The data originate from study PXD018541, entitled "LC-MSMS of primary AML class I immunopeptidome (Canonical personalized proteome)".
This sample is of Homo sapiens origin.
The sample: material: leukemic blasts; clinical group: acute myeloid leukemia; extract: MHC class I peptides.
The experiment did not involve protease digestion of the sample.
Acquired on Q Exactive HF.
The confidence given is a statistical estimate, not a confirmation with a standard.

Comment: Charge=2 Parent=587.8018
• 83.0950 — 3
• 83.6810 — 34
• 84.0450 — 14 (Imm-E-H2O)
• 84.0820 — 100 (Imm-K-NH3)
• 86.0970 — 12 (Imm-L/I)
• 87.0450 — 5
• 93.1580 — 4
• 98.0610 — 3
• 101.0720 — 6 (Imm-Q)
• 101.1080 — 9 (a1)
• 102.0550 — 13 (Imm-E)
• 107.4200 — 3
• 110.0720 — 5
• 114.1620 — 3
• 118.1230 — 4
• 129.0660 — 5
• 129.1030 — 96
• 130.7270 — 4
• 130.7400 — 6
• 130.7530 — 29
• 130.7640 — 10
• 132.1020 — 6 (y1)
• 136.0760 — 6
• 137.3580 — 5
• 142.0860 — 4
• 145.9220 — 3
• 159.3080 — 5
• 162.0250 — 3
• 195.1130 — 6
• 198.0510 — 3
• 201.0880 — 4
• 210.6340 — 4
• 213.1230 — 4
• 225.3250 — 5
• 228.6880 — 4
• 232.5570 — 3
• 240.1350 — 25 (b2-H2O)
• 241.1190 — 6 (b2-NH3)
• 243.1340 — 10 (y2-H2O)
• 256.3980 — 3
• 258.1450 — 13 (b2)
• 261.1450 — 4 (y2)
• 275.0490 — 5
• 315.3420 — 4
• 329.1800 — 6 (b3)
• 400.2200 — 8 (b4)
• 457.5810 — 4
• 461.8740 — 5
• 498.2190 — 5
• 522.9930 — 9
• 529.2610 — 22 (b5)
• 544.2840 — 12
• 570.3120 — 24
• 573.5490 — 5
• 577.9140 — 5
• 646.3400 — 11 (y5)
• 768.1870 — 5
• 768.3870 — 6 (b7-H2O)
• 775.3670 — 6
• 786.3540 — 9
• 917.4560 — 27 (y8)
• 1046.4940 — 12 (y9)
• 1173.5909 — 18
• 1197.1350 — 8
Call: KEAAEKEQEL (very high, 99%)
Mods: none; Cleavages seen: 7 of 9